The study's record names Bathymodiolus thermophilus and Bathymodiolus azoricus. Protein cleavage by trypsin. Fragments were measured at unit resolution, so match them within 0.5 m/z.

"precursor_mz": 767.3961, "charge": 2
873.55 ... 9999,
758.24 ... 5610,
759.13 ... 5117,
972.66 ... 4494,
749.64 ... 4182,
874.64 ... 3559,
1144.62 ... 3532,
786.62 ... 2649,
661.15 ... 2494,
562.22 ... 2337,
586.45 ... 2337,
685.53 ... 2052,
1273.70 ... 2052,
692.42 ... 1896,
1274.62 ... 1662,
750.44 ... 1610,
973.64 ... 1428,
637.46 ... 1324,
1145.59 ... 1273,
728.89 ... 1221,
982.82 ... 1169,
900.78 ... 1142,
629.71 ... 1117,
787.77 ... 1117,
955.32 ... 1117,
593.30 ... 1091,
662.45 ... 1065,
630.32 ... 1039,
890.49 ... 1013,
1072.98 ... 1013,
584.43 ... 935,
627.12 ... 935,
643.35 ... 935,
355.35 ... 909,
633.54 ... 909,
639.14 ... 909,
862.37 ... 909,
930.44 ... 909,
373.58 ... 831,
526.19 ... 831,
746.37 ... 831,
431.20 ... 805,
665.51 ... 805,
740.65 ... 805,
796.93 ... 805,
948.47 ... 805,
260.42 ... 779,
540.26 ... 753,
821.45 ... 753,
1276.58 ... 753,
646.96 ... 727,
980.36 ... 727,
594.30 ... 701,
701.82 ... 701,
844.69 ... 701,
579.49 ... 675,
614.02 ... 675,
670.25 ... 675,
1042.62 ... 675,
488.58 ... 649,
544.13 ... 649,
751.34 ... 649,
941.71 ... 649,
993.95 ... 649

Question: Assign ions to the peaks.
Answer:
ion	m/z
y3-H2O	355.35
b5-H2O	544.13
b5	562.22
y5	586.45
y12^2	637.46
b6-H2O	643.35
b6	661.15
y6	685.53
y13^2	701.82
precursor-H2O^2	758.24
y7	786.62
y7 13C	787.77
a8	821.45
y8	873.55
y8 13C	874.64
b9-H2O	930.44
b9	948.47
y9	972.66
y9 13C	973.64
y11	1144.62
y11 13C	1145.59
y12	1273.70

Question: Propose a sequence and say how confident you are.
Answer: MEEGDVSTVNVLLK [almost certain]

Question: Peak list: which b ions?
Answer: b5, b6 and b9.

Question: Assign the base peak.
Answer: It is y8 at m/z 873.55: the last 8 residues (STVNVLLK), charge 1+.